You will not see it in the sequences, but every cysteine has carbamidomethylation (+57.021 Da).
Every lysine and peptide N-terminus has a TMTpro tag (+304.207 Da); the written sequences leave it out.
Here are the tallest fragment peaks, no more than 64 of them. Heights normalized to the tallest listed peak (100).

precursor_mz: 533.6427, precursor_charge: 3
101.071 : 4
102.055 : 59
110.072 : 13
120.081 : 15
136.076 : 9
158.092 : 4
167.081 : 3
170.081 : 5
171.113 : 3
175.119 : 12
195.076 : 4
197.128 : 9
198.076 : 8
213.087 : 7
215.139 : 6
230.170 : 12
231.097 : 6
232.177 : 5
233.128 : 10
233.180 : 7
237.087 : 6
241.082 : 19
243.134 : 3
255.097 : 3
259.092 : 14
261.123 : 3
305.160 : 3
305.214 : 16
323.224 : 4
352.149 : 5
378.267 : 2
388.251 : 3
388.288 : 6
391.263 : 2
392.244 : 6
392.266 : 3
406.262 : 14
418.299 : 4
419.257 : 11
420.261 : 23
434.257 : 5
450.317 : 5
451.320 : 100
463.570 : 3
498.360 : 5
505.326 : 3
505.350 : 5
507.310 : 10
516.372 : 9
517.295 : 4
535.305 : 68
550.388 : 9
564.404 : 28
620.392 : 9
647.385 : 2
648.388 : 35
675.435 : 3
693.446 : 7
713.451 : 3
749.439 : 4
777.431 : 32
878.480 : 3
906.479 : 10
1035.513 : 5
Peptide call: TEIEEELK - 99%
Chemical formula: C58[13C]14H121N11[15N]4O24
Theoretical neutral mass: 1597.9060 Da
Mass error: +0.2 ppm
Share of listed intensity explained: 64%
Bond coverage: 7 of 7
Protein's organism: Homo sapiens
Precursor neutral mass: 1597.906 Da
Stretches of unproven order: none
Ions assigned: 102.055 immonium E; 215.139 internal EI-CO; 231.097 internal EE-CO; 241.082 internal EE-H2O; 243.134 internal EI; 259.092 internal EE; 305.214 tag ion; 378.267 a1; 406.262 b1; 451.320 y1; 507.310 a2; 517.295 b2-H2O; 535.305 b2; 564.404 y2; 620.392 a3; 648.388 b3; 675.435 y3-H2O; 693.446 y3; 749.439 a4; 777.431 b4; 878.480 a5; 906.479 b5; 1035.513 b6

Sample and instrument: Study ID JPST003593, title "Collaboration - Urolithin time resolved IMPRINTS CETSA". The sample material stems from Homo sapiens. Time-resolved IMPRINTS-CETSA was used to profile changes in protein thermal stability and abundance in HEK293 cells treated with urolithin. Cells from three biological replicates treated with DMSO or urolithin for 30 min, 2 h, 6 h and 12 h were heated and multiplexed with TMT16 labels, and each multiplex was fractionated before LC-MS. Sample conditions: strain: HEK293; material: cells; fraction: 2. The digesting enzyme was trypsin. The spectra come from Q Exactive, and fragmentation was by HCD.